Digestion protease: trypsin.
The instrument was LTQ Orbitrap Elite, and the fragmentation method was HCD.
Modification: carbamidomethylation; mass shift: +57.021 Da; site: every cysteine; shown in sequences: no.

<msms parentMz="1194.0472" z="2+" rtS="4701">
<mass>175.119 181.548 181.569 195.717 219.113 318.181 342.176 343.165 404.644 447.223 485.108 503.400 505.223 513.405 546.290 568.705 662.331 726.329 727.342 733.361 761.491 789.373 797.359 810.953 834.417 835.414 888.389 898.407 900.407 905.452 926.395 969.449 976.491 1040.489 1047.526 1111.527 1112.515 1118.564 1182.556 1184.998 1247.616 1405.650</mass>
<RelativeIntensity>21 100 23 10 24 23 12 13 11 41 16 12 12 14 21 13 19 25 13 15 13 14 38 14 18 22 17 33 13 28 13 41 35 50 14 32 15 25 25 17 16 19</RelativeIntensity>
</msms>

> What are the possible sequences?
AFVEVNEEGTEAAAATAGM[Oxidation]M[Oxidation]TVR
Reliability: near certain
Next best: none in contention

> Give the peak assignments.
175.119: y1; 219.113: b2; 318.181: b3; 447.223: b4; 546.290: b5; 662.331: y6-CH4SO; 726.329: y6; 733.361: y7-CH4SO; 789.373: b7; 797.359: y7; 834.417: y8-CH4SO; 898.407: y8; 900.407: b8-H2O; 905.452: y9-CH4SO; 969.449: y9; 976.491: y10-CH4SO; 1040.489: y10; 1047.526: y11-CH4SO; 1111.527: y11; 1118.564: y12-CH4SO; 1182.556: y12

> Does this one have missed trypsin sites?
No site was missed.

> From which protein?
Serpin B6 (Serpinb6, Q60854), residues 321 to 343 (shared; other genes: 1).

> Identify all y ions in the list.
y1, y6, y7, y8, y9, y10, y11 and y12.